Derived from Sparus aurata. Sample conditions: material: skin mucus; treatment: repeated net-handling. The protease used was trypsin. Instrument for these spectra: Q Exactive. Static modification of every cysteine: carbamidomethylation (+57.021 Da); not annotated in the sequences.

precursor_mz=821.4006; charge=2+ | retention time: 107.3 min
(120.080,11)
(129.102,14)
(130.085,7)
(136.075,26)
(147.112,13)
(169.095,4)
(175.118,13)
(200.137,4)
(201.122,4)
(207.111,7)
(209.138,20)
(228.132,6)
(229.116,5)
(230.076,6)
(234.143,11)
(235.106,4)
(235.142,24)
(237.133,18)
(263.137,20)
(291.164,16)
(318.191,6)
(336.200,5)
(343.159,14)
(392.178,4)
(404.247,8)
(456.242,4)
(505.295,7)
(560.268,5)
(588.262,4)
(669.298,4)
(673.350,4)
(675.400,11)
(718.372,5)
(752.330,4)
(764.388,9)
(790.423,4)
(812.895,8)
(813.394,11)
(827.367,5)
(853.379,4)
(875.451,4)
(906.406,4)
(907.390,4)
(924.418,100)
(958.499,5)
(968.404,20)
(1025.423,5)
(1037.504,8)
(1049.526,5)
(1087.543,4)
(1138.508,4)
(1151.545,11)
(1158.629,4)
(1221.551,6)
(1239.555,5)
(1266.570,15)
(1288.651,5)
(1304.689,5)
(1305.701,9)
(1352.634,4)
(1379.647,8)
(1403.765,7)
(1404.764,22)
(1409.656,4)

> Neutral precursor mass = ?
1640.787 Da, the result of (m/z minus 1.00728) times 2.

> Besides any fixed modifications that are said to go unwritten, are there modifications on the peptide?
No, none to report.

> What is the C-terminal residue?
Arginine [R].

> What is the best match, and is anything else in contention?
1) VYLDNLPSAAMYER - 99%

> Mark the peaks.
136.08 Y immonium; 175.12 y(1); 200.14 internal-NL-CO; 201.12 internal-LD-CO; 228.13 internal-NL; 229.12 internal-LD; 230.08 internal-DN; 235.14 a(2); 263.14 b(2); 343.16 internal-LDN; 392.18 internal-YLD; 456.24 internal-LDNL; 588.26 b(5)-NH3; 669.30 y(5); 718.37 b(6); 827.37 y(7); 906.41 y(8)-H2O; 907.39 y(8)-NH3; 924.42 y(8); 1037.50 y(9); 1151.55 y(10); 1266.57 y(11); 1379.65 y(12)

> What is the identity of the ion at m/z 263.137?
Ion: b(2). m/z: 263.137. Corresponds to the first 2 residues (VY), charge 1+.

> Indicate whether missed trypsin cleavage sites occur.
No site was missed.

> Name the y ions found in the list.
y1, y5, y7, y8, y9, y10, y11 and y12.